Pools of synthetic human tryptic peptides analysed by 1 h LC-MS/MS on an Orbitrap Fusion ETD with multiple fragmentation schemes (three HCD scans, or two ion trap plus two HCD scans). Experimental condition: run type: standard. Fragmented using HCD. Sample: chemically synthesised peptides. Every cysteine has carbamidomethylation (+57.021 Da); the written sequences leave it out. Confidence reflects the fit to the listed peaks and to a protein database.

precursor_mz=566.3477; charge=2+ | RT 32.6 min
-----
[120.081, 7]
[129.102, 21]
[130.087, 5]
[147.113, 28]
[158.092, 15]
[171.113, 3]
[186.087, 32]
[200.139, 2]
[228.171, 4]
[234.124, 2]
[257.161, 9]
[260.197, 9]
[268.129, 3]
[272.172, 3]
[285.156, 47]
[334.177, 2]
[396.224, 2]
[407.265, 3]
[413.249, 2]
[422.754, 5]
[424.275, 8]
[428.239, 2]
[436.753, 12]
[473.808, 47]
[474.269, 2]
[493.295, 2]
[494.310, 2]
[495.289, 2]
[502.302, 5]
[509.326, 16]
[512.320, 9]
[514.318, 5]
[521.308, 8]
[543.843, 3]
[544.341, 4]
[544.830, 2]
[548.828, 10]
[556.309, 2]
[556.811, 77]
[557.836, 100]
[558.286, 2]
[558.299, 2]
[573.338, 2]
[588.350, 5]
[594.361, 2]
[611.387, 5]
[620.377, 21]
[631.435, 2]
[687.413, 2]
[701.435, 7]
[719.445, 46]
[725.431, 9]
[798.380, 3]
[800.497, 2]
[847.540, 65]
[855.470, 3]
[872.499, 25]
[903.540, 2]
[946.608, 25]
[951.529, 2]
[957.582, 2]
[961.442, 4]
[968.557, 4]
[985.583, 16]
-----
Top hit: NAVKVVNFIK
Match confidence: confident
Modifications: none
Elemental formula: C53H90N14O13
Calculated monoisotopic mass: 1130.6812 Da
Precursor error: -0.3 ppm
Intensity explained: 80%
Bonds covered: 9 of 9
Stretches of unproven order: none
Annotated peaks:
-----
[120.081, 7] "immonium F"
[129.102, 21] "y1-H2O+"
[130.087, 5] "y1-NH3+"
[147.113, 28] "y1+"
[158.092, 15] "a2+"
[171.113, 3] "int. AV"
[186.087, 32] "b2+"
[200.139, 2] "unknown"
[228.171, 4] "int. VK"
[234.124, 2] "unknown"
[257.161, 9] "a3+"
[260.197, 9] "y2+"
[268.129, 3] "b3-NH3+"
[272.172, 3] "unknown"
[285.156, 47] "b3+"
[334.177, 2] "unknown"
[396.224, 2] "b4-NH3+"
[407.265, 3] "y3+"
[413.249, 2] "b4+"
[422.754, 5] "unknown"
[424.275, 8] "y7++"
[428.239, 2] "b8-NH3++"
[436.753, 12] "b8++"
[473.808, 47] "y8++"
[474.269, 2] "int. VNFI"
[493.295, 2] "b9++"
[494.310, 2] "b5-H2O+"
[495.289, 2] "b5-NH3+"
[502.302, 5] "unknown"
[509.326, 16] "y9++"
[512.320, 9] "b5+"
[514.318, 5] "unknown"
[521.308, 8] "y4+"
[543.843, 3] "unknown"
[544.341, 4] "unknown"
[544.830, 2] "unknown"
[548.828, 10] "unknown"
[556.309, 2] "unknown"
[556.811, 77] "unknown"
[557.836, 100] "prec-NH3++"
[558.286, 2] "unknown"
[558.299, 2] "unknown"
[573.338, 2] "unknown"
[588.350, 5] "unknown"
[594.361, 2] "b6-NH3+"
[611.387, 5] "b6+"
[620.377, 21] "y5+"
[631.435, 2] "unknown"
[687.413, 2] "unknown"
[701.435, 7] "unknown"
[719.445, 46] "y6+"
[725.431, 9] "b7+"
[798.380, 3] "unknown"
[800.497, 2] "unknown"
[847.540, 65] "y7+"
[855.470, 3] "b8-NH3+"
[872.499, 25] "b8+"
[903.540, 2] "unknown"
[946.608, 25] "y8+"
[951.529, 2] "unknown"
[957.582, 2] "a9+"
[961.442, 4] "unknown"
[968.557, 4] "b9-NH3+"
[985.583, 16] "b9+"
-----